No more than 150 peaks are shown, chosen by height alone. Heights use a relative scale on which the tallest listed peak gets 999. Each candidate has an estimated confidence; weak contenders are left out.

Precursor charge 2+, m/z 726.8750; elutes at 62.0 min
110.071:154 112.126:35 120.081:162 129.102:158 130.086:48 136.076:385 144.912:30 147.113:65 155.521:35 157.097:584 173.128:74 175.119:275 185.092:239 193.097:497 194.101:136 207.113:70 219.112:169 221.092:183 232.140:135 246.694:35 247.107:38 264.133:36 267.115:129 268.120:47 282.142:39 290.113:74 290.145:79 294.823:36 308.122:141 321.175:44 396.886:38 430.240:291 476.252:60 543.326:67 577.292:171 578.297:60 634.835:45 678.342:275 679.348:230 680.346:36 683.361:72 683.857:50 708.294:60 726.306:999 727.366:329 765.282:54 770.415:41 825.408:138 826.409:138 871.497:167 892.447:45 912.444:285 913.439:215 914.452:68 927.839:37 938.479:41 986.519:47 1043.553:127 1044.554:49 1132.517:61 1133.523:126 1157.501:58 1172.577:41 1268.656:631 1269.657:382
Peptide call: SPPGAGDTQVLPASR
How sure: firm, 99%
Modifications: none; Calculated monoisotopic mass: 1451.7369 Da; Error: -1.0 ppm; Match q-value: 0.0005; Protein: Reticulophagy regulator 3 (Retreg3, Q9CQV4); Protein positions: 360-374; Organism: Mus musculus; Neutral mass: 1451.735 Da
Ions assigned: 157.097 -> a2; 175.119 -> y1; 185.092 -> b2; 264.133 -> b3-H2O; 282.142 -> b3; 430.240 -> y4; 543.326 -> y5; 577.292 -> y12-H2O^2+; 634.835 -> y13^2+; 683.361 -> y14^2+; 683.857 -> y14^2+ M+1; 871.497 -> y8; 986.519 -> y9; 1043.553 -> y10; 1044.554 -> y10 M+1; 1268.656 -> y13; 1269.657 -> y13 M+1

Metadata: The sample is from Mus musculus. Proteins were cut into peptides with trypsin. MS2 spectra: HCD, acquired on Q Exactive Plus.